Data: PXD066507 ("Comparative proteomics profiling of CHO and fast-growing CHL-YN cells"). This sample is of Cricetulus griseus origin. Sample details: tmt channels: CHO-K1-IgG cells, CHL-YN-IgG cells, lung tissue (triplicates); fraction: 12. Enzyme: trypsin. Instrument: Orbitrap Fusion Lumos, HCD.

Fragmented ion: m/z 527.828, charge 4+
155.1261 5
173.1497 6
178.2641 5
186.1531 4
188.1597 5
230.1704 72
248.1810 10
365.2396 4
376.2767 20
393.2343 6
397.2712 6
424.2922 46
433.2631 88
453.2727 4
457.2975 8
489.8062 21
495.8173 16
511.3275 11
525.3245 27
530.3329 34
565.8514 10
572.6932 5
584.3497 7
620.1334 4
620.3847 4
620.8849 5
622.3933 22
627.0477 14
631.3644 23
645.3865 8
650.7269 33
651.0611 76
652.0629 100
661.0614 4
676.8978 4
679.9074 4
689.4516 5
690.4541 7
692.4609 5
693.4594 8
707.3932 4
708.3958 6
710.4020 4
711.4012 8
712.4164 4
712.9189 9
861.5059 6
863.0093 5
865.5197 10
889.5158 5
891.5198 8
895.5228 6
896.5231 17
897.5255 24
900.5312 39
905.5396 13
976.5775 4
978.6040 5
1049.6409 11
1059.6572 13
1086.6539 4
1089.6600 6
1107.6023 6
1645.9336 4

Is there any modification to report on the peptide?
Yes. Modification entry: a TMT 6/10/11-plex tag on the N-terminus, a TMT 6/10/11-plex tag on K2, a TMT 6/10/11-plex tag on K9 and a TMT 6/10/11-plex tag on K10.

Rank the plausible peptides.
* (+229.16)-YK(+229.16)DLAPDNK(+229.16)K(+229.16) (almost certain, 99%)

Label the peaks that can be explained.
* 433.2631 = b3^2+
* 230.1704 = cleaved tag
* 424.2922 = y3^2+
* 530.3329 = y5^2+
* 525.3245 = b5^2+
* 631.3644 = b7^2+
* 622.3933 = y7^2+
* 489.8062 = b4^2+
* 376.2767 = y1
* 1059.6572 = y5
* 1049.6409 = b5
* 565.8514 = y6^2+
* 865.5197 = b3
* 393.2343 = b1
* 978.6040 = b4
* 572.6932 = y9^3+
* 679.9074 = y8^2+
* 365.2396 = a1

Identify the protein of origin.
RNA transcription, translation and transport factor protein (Rtraf, A0A061IJD8), residues 99 to 108.

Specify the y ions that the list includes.
y1, y3, y5, y6, y7, y8 and y9.

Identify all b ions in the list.
b1, b3, b4, b5 and b7.

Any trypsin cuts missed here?
2 (after K2 and K9).